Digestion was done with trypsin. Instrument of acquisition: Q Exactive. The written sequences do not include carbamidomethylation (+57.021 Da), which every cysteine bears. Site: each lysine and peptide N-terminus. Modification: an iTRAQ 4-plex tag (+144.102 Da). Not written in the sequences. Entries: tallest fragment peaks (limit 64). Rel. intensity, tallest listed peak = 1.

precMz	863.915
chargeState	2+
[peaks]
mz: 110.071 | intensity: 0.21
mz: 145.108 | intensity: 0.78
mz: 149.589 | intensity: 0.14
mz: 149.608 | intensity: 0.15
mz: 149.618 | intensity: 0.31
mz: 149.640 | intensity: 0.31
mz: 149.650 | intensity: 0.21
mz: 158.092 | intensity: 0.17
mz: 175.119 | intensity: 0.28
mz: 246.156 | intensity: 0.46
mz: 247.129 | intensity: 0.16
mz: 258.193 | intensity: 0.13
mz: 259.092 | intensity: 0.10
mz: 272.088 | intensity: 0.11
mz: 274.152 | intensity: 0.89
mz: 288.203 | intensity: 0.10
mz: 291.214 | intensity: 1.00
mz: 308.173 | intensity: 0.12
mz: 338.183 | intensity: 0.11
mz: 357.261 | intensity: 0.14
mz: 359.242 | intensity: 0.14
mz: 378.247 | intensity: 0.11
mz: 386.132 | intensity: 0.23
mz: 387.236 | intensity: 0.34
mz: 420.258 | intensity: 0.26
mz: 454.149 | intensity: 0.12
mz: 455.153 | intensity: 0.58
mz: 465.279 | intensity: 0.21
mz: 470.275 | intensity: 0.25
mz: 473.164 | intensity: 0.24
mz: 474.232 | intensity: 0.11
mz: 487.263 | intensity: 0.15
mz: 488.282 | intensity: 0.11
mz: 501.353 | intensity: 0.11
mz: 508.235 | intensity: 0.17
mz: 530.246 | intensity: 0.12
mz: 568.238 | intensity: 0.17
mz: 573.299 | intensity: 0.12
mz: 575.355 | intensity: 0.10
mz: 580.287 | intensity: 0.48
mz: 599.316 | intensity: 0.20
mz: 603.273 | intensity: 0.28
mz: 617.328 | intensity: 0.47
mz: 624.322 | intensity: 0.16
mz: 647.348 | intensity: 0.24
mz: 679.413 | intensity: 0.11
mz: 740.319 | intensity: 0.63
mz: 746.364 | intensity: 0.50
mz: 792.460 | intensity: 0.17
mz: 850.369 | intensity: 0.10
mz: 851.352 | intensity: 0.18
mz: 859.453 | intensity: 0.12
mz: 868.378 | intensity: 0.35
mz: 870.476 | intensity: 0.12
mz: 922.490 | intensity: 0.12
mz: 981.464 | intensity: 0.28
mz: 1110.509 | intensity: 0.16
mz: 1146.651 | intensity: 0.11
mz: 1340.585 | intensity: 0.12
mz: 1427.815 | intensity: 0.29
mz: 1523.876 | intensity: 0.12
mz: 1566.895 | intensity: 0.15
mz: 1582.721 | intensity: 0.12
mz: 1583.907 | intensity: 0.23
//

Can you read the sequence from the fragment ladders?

Precursor: m/z 863.915; charge: 2+; neutral mass: 1725.815 Da.

y series (read from the C-terminus; start 19.018, water plus a proton):
y1 291.214: +272.196 = K(+144.10)
y2 420.258: +129.044 = E
y3 580.287: +160.029 = C(+57.02)
y4 740.319: +160.032 = C(+57.02)
y5 868.378: +128.059 = Q
y6 981.464: +113.086 = L/I
y7 1110.509: +129.045 = E
y9 1340.585: +230.076 = a mass that would fit E + T
MH+ minus the last y ion: 386.24 = a mass that would fit E + L/I, after taking off the terminal +144.10

Start at 1.007 (a proton) and follow the b series from the N-terminus:
b1 274.152: +273.145 = E with the terminal +144.10
b2 387.236: +113.084 = L/I
b3 488.282: +101.046 = T
b4 617.328: +129.046 = E
b5 746.364: +129.036 = E
b6 859.453: +113.089 = L/I

ELTEELQCCEK matches; calculated mass 1725.816 Da. The ladders do not distinguish L from I.

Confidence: confident, 99%
Assigned peaks: 291.214 y1; 274.152 b1; 145.108 whole tag; 740.319 y4; 746.364 b5; 580.287 y3; 617.328 b4; 246.156 a1; 868.378 y5; 387.236 b2; 981.464 y6; 420.258 y2; 470.275 b3-18; 599.316 b4-18; 851.352 y5-17; 1110.509 y7; 359.242 a2; 1340.585 y9; 859.453 b6; 488.282 b3; 850.369 y5-18; 259.092 int. EE